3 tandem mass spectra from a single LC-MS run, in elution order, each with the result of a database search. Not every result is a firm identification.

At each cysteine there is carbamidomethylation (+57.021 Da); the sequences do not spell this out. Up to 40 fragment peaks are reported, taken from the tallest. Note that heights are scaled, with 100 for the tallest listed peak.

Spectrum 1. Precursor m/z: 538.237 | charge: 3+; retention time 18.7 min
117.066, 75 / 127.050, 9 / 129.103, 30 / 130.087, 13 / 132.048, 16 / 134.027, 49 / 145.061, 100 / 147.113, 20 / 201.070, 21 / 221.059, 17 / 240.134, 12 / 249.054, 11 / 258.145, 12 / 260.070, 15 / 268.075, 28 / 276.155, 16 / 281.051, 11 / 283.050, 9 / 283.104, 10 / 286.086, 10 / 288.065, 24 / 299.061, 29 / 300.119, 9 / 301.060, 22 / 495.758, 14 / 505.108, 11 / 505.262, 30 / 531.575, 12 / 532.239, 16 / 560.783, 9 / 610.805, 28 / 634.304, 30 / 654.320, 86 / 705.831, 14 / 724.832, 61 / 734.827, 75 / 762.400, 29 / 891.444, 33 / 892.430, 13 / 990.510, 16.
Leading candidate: GSCSTEVEKETQEK with an M+1 precursor (high, 90%)
What each peak is: y1 at 147.113, y2 at 276.155, y4 at 505.262, y5 at 634.304, y6 at 762.400, y7 at 891.444, y8 at 990.510, y8^2 at 495.758, y10^2 at 610.805, y11^2 at 654.320, b2 at 145.061, y1-H2O at 129.103, y1-NH3 at 130.087, y2-H2O at 258.145, b2-H2O at 127.050, a2 at 117.066, p-NH3^3 at 532.239

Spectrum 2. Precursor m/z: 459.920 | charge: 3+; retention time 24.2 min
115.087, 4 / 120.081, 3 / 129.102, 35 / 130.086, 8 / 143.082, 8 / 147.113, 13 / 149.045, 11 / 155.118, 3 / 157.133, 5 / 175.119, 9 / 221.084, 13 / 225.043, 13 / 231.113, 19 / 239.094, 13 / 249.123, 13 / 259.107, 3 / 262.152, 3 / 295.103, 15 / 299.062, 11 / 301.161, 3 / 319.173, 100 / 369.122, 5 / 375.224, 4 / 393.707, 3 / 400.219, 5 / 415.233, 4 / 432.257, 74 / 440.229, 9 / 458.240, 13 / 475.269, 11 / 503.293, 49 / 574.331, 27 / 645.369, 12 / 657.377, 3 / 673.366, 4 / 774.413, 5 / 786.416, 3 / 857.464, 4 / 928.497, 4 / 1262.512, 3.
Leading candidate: EFKAKEAAALGSR (very high, 99%)
What each peak is: y1 at 175.119, y2 at 262.152, y3 at 319.173, y4 at 432.257, y5 at 503.293, y6 at 574.331, y7 at 645.369, y8 at 774.413, y3-H2O at 301.161, y4-NH3 at 415.233, b2-H2O at 259.107, b4-H2O at 458.240, b7-H2O at 786.416, b7-H2O^2 at 393.707, b9-H2O at 928.497, a2 at 249.123, int(AA-CO) at 115.087, int(AA) at 143.082, int(AKEA) at 400.219, Imm-F at 120.081

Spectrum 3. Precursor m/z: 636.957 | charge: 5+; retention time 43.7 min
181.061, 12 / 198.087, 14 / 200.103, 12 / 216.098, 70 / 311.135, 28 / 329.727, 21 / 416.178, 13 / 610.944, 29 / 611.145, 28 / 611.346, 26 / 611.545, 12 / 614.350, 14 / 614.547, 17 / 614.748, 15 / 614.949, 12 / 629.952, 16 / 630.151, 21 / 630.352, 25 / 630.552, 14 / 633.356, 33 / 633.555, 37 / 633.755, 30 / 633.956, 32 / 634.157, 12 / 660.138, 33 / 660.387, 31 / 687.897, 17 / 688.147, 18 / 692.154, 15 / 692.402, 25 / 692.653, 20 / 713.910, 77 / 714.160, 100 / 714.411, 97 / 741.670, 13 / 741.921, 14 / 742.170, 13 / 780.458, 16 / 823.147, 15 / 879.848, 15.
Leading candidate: [Acetyl]-ASQSQGIQQLLQAEKRAAEKVSEARKRK (low, 60%)
What each peak is: y5^2 at 329.727, y20^3 at 780.458, y21^3 at 823.147, y23^3 at 879.848, y27^5 at 614.350, b4 at 416.178, b3-H2O at 311.135, p-H2O^5 at 633.356, p-NH3^5 at 633.555, y27^5+i at 614.547, y27^5+2i at 614.748, y27^5+3i at 614.949, p-NH3^5+i at 633.755, p-NH3^5+2i at 633.956, p-NH3^5+3i at 634.157

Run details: Material from Homo sapiens was analysed. Protease: trypsin. The peptide ions were fragmented by HCD.